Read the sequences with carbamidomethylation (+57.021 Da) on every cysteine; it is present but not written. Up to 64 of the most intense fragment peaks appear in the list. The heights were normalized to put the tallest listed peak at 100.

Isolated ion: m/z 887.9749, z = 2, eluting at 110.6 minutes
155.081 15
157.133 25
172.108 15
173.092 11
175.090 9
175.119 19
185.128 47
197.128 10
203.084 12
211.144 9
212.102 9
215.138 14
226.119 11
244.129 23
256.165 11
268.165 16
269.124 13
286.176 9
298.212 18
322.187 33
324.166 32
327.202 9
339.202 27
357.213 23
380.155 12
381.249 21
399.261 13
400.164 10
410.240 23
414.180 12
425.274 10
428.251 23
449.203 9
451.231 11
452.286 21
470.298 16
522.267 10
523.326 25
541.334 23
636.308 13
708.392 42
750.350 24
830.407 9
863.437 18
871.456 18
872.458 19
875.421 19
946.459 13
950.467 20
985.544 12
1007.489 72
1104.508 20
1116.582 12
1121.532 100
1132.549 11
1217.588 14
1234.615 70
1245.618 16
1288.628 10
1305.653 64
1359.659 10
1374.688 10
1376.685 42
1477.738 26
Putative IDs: {"ALLTAALNGSLNNAEFR": "secure"}
Elemental formula: C77H127N23O25
Matched intensity: 69%
Cleavages seen: 15 of 16
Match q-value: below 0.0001
From protein: Phosphoenolpyruvate carboxykinase (ATP) (pckA, Q5LVJ2)
Residues the ladder does not order: A1-L2
Assignments:
155.081 15 internal-TA-H2O
157.133 25 a2
172.108 15 ?
173.092 11 internal-TA
175.090 9 ?
175.119 19 y1
185.128 47 b2
197.128 10 internal-LT-H2O
203.084 12 ?
211.144 9 ?
212.102 9 ?
215.138 14 internal-LT
226.119 11 internal-TAA-H2O
244.129 23 internal-TAA
256.165 11 internal-AAL
268.165 16 internal-LTA-H2O
269.124 13 ?
286.176 9 internal-LTA
298.212 18 b3
322.187 33 y2
324.166 32 ?
327.202 9 ?
339.202 27 ?
357.213 23 internal-LTAA
380.155 12 ?
381.249 21 b4-H2O
399.261 13 b4
400.164 10 ?
410.240 23 ?
414.180 12 ?
425.274 10 ?
428.251 23 ?
449.203 9 ?
451.231 11 y3
452.286 21 b5-H2O
470.298 16 b5
522.267 10 y4
523.326 25 b6-H2O
541.334 23 b6
636.308 13 y5
708.392 42 ?
750.350 24 y6
830.407 9 ?
863.437 18 y7
871.456 18 ?
872.458 19 ?
875.421 19 ?
946.459 13 ?
950.467 20 y8
985.544 12 ?
1007.489 72 y9
1104.508 20 y10-NH3
1116.582 12 ?
1121.532 100 y10
1132.549 11 ?
1217.588 14 y11-NH3
1234.615 70 y11
1245.618 16 ?
1288.628 10 y12-NH3
1305.653 64 y12
1359.659 10 y13-NH3
1374.688 10 ?
1376.685 42 y13
1477.738 26 y14
Likely interfering peptide: GGPGMQEMLYPTSYLK, charge 2, m/z 886.42; its peaks: 212.102 b3, 269.124 b4, 400.164 b5, 708.392 y6, 871.456 y7

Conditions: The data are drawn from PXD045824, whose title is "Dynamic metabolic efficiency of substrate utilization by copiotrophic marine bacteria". Species in the dataset: Alteromonas macleodii and Ruegeria pomeroyi DSS-3. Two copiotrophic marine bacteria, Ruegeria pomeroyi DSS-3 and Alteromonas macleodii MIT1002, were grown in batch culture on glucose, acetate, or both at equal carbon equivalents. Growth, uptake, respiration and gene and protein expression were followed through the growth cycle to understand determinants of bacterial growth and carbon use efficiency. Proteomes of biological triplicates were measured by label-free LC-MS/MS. Sample details: strain: DSS-3; material: cells; medium: acetate. Enzyme used for proteolysis: trypsin. Which instrument? Orbitrap Fusion.